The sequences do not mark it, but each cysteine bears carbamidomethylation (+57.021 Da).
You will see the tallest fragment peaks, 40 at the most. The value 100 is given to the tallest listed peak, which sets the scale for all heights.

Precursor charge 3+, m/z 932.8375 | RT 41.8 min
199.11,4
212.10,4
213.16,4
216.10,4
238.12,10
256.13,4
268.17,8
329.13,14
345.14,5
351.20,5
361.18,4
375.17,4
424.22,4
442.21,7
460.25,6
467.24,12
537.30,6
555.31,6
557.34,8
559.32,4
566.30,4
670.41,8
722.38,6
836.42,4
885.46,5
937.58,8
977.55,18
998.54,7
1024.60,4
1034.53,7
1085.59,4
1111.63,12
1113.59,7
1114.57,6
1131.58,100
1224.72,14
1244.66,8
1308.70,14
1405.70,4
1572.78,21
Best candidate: LSSPAVITDKVIPACLPTPNYVVADR
Estimated confidence: 0.90
Chemical formula: C125H206N32O38S; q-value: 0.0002; Measured neutral mass: 2795.491 Da
Ions assigned:
199.11 → internal-PT
213.16 → internal-VI
238.12 → internal-SPA-H2O
256.13 → internal-SPA
268.17 → internal-PAV
329.13 → internal-PAC
361.18 → y3
375.17 → internal-PNY
442.21 → internal-IPAC
460.25 → y4
467.24 → y8++
537.30 → b6-H2O
555.31 → b6
559.32 → y5
566.30 → y10++
722.38 → y6
836.42 → y7
1034.53 → y9
1111.63 → b11
1131.58 → y10
1224.72 → b12
1244.66 → y11
1572.78 → y14

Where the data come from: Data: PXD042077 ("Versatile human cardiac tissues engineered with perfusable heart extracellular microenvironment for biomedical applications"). The specimen is from Sus scrofa domesticus. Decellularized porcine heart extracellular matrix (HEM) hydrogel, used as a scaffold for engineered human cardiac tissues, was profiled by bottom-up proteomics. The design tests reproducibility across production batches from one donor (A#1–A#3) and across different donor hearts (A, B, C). Sample conditions: material: decellularized heart extracellular matrix hydrogel. Digestion: trypsin. MS/MS on Q Exactive HF, fragmentation by HCD.